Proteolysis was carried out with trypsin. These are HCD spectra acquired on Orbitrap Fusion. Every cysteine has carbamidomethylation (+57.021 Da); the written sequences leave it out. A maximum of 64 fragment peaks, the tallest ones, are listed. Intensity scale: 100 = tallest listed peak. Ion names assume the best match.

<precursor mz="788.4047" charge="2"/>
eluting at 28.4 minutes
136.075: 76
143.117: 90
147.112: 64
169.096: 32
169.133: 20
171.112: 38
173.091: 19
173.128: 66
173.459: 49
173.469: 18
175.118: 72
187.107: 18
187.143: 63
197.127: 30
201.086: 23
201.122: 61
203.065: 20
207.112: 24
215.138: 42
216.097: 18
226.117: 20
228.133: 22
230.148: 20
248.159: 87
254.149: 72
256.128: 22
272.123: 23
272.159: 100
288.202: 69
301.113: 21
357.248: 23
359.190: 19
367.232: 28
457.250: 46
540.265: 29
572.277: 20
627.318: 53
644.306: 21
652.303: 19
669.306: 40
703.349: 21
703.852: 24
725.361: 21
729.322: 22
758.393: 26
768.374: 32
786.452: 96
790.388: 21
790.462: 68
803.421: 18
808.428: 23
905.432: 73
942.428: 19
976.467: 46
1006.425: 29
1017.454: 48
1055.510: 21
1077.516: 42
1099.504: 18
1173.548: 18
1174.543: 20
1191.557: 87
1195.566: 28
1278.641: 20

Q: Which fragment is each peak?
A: 272.159 is b3, 143.117 is a2, 1191.557 is y10, 248.159 is y2, 136.075 is Y immonium, 905.432 is y7, 254.149 is b3-H2O, 147.112 is y1, 187.143 is IT-CO internal, 976.467 is y8, 215.138 is IT internal, 1077.516 is y9, 669.306 is y5, 171.112 is b2, 768.374 is y6, 197.127 is IT-H2O internal, 540.265 is y4, 367.232 is b4-H2O, 703.852 is y12++ iso1, 808.428 is b8, 228.133 is IN internal, 644.306 is y11-NH3++, 703.349 is y12++, 230.148 is y2-H2O, 1174.543 is y10-H2O iso1, 359.190 is y3-H2O, 173.091 is TA internal, 216.097 is NT internal, 1173.548 is y10-H2O

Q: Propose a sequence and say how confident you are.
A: GITINTAHVEYETK, probability 99%

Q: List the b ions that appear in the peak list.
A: b2, b3 and b8.